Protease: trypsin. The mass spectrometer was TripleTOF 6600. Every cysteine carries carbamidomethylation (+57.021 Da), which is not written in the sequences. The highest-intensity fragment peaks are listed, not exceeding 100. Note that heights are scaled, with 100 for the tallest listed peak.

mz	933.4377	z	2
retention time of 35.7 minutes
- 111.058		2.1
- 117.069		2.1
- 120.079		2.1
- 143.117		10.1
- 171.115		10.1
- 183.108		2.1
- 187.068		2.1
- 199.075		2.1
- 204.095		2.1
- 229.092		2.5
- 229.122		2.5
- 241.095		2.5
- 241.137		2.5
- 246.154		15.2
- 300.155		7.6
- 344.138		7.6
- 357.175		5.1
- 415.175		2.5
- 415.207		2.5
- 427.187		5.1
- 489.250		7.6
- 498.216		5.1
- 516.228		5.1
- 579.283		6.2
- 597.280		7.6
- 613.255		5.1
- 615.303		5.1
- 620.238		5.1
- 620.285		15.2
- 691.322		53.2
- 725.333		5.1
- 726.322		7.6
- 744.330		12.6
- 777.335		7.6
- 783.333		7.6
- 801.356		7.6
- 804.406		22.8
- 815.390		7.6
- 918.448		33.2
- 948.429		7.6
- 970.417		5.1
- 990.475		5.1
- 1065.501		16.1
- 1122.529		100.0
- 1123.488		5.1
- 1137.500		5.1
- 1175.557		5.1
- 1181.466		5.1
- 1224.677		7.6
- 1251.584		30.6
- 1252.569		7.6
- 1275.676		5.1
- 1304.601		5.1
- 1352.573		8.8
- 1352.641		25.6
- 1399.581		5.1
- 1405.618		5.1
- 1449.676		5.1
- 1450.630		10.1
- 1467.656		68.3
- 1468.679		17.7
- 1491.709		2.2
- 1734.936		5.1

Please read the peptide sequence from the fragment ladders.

Neutral mass 1864.861 Da (precursor m/z 933.4377, 2+).

The y-ion series, read from the C-terminus, with a start of 19.018 (water plus a proton):
y2 246.154: +227.136 = a gap that could be A + R, or L/I + N, or Q + V
y4 489.250: +243.096 = a gap that could be D + Q, or E + N, or G + W
y5 620.285: +131.035 = M
y6 691.322: +71.037 = A
y7 804.406: +113.084 = L/I
y8 918.448: +114.042 = N
y9 1065.501: +147.053 = F
y10 1122.529: +57.028 = G
y11 1251.584: +129.055 = E
y12 1352.641: +101.057 = T
y13 1467.656: +115.015 = D
Interval from the last y ion to the full peptide (MH+): 398.21 = a gap, left open

b ladder, starting at 1.007 for a proton, read from the N-terminus:
b2 171.115: +170.108 = a gap that could be A + V, or G + L/I
b3 300.155: +129.040 = E
b(n) 615.303: +315.148 = a gap, left open
b(n) 744.330: +129.027 = E
b(n) 801.356: +57.026 = G
b(n) 948.429: +147.073 = F
b(n) 1175.557: +227.128 = a gap that could be A + R, or L/I + N, or Q + V

Across the two ladders, b 300.155 to the complement of y 1467.656: 99.06 = V

Result: [170.108 Da]EVDTEGFNLAM[243.096 Da][227.136 Da], incomplete where a mass is shown. L is written for L/I.

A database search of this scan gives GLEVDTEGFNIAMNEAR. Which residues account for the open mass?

Gap 170.108 -> GL (170.106)
Gap 243.096 -> NE (243.086)
Gap 227.136 -> AR (227.138)
Peptide mass: 1864.863 Da (calculated).

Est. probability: 99%
Annotation: 246.15 = y2+ | 489.25 = y4+ | 620.29 = y5+ | 691.32 = y6+ | 804.41 = y7+ | 918.45 = y8+ | 1065.50 = y9+ | 1122.53 = y10+ | 1251.58 = y11+ | 1352.64 = y12+ | 1467.66 = y13+ | 171.12 = b2+ | 300.16 = b3+ | 615.30 = b6+ | 744.33 = b7+ | 801.36 = b8+ | 948.43 = b9+ | 1175.56 = b11+ | 1450.63 = y13-NH3+ | 725.33 = y13-H2O++ | 597.28 = b6-H2O+ | 726.32 = b7-H2O+ | 143.12 = a2+ | 120.08 = immonium F